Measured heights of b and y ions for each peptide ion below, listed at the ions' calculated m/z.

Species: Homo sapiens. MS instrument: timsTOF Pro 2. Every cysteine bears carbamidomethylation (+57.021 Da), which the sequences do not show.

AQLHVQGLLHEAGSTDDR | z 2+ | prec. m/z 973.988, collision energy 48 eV
290.146|92 "y2"
450.246|97 "b4"
549.314|37 "b5"
677.373|100 "b6"
721.311|62 "y7"
734.394|44 "b7"
847.478|38 "b8"
850.354|22 "y8"
960.562|36 "b9"
987.413|46 "y9"
1097.621|29 "b10"
1270.602|70 "y12"
1398.661|16 "y13"

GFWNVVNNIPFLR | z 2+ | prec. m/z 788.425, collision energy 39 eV
288.203|55 "y2"
391.176|42 "b3"
505.219|39 "b4"
532.324|100 "y4"
604.288|60 "b5"
645.408|79 "y5"
759.451|53 "y6"
873.494|17 "y7"
931.442|63 "b8"
972.562|34 "y8"
1071.631|37 "y9"
1185.674|40 "y10"

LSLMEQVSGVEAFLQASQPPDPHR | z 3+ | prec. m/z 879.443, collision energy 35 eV
314.207|41 "b3"
359.685|67 "y6++"
409.231|33 "y3"
524.258|54 "y4"
574.291|31 "b5"
621.310|23 "y5"
702.349|18 "b6"
718.363|100 "y6"
796.894|65 "y14++"
801.417|34 "b7"
846.422|27 "y7"
846.429|25 "y15++"
888.450|17 "b8"
918.455|51 "y17++"
933.454|86 "y8"
945.471|33 "b9"
1004.491|57 "y9"
1032.019|56 "y19++"
1096.540|83 "y20++"
1132.549|25 "y10"
1162.060|43 "y21++"
1244.619|51 "b12"
1245.633|18 "y11"
1391.688|37 "b13"

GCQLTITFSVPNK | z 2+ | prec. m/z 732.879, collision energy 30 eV
346.118|20 "b3"
358.208|100 "y3"
457.277|52 "y4"
459.202|51 "b4"
544.309|38 "y5"
560.250|42 "b5"
673.334|25 "b6"
691.377|21 "y6"
774.381|45 "b7"
792.425|36 "y7"
905.509|34 "y8"
921.450|20 "b8"
1006.557|56 "y9"
1008.482|27 "b9"
1107.550|12 "b10"
1119.641|26 "y10"
1247.699|26 "y11"
1318.646|11 "b12"

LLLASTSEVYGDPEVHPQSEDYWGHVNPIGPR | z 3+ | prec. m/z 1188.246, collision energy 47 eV
340.259|87 "b3"
498.329|56 "b5"
599.376|80 "b6"
648.336|75 "y11++"
653.373|91 "y6"
914.519|39 "b9"
926.442|100 "y16++"
994.972|19 "y17++"
1077.583|52 "b10"
1157.554|43 "y20++"
1216.069|47 "b22++"
1243.578|22 "y22++"
1295.664|49 "y11"
1325.109|53 "y23++"
1374.644|58 "y24++"
1439.165|61 "y25++"

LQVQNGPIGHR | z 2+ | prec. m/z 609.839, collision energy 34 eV
242.150|51 "b2"
312.178|100 "y2"
369.199|80 "y3"
579.336|42 "y5"
636.358|77 "y6"
750.401|14 "y7"
878.459|88 "y8"
977.528|85 "y9"

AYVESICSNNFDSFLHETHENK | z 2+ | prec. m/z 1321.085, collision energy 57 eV
235.108|67 "b2"
463.219|47 "b4"
527.257|69 "y4"
757.348|64 "y6"
894.406|27 "y7"
910.398|100 "b8"
1241.591|38 "y10"

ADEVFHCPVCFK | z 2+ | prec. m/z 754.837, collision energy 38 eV
415.182|100 "b4"
562.251|38 "b5"
650.333|34 "y5"
699.310|42 "b6"
810.364|40 "y6"
859.340|82 "b7"
947.423|48 "y7"
1055.462|40 "b9"
1094.491|25 "y8"
1193.559|30 "y9"

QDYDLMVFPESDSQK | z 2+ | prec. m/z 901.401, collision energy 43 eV
522.183|48 "b4"
564.262|57 "y5"
635.267|68 "b5"
693.305|39 "y6"
766.308|74 "b6"
790.358|100 "y7"
937.426|73 "y8"
1036.495|45 "y9"
1109.497|62 "b9"
1167.535|71 "y10"
1395.646|53 "y12"
1673.736|51 "y14"